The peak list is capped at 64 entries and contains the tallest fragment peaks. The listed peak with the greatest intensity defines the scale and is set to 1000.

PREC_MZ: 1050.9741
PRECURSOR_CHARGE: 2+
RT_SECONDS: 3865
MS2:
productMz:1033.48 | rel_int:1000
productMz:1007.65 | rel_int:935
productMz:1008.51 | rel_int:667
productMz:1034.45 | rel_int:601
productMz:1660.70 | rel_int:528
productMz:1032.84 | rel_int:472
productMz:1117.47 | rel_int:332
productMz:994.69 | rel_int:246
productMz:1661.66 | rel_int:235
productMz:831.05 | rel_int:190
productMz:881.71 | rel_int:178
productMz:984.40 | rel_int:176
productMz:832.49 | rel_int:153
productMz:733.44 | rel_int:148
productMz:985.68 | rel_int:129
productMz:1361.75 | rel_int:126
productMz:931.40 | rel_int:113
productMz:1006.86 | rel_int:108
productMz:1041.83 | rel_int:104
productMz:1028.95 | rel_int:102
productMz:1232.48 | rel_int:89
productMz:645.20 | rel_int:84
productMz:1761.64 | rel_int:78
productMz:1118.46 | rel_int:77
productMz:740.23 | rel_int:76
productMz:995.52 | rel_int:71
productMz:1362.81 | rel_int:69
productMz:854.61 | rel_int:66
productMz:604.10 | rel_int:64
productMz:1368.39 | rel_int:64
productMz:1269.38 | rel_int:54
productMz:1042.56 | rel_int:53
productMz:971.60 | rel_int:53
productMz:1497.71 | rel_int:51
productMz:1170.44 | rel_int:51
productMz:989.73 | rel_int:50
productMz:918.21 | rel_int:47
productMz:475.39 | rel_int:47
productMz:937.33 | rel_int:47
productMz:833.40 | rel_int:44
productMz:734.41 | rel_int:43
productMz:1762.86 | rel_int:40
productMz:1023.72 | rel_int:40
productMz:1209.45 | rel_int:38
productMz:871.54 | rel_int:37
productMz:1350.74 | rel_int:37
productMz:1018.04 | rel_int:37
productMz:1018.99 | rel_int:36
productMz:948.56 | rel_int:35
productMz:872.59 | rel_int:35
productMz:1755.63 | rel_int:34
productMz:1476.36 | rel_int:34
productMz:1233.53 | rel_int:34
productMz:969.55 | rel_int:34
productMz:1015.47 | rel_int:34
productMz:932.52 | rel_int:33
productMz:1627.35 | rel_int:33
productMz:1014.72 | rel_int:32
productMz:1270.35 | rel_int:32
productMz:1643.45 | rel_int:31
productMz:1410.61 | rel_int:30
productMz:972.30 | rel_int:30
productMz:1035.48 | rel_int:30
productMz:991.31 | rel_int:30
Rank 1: LPETPSDEDGEVVEEEAQK - high
Mods: none
Precursor mass error: -2.2 ppm
Bond coverage: 12 of 18
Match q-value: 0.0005
Measured neutral mass: 2099.934 Da
Ions assigned: {"y4+": 475.39, "y5+": 604.10, "y6+": 733.44, "y6+ iso1": 734.41, "b7+": 740.23, "y15++": 831.05, "y7+": 832.49, "y7+ iso1": 833.40, "y16++": 881.71, "y8+": 931.40, "y8+ iso1": 932.52, "b9+": 984.40, "y18-H2O++": 985.68, "y18++": 994.69, "precursor-H2O++": 1041.83, "y10+": 1117.47, "y10+ iso1": 1118.46, "b11+": 1170.44, "y11+": 1232.48, "y11+ iso1": 1233.53, "b12+": 1269.38, "b12+ iso1": 1270.35, "b13-H2O+": 1350.74, "y12+": 1361.75, "y12+ iso1": 1362.81, "b14+": 1497.71, "y15+": 1660.70, "y15+ iso1": 1661.66, "b16+": 1755.63, "y16+": 1761.64}

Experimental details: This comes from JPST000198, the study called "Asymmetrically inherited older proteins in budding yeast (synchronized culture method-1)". The sample under study is from Saccharomyces cerevisiae. Digested with trypsin. The instrument was LTQ Orbitrap. MS2 resolution: low (0.5 m/z tolerance).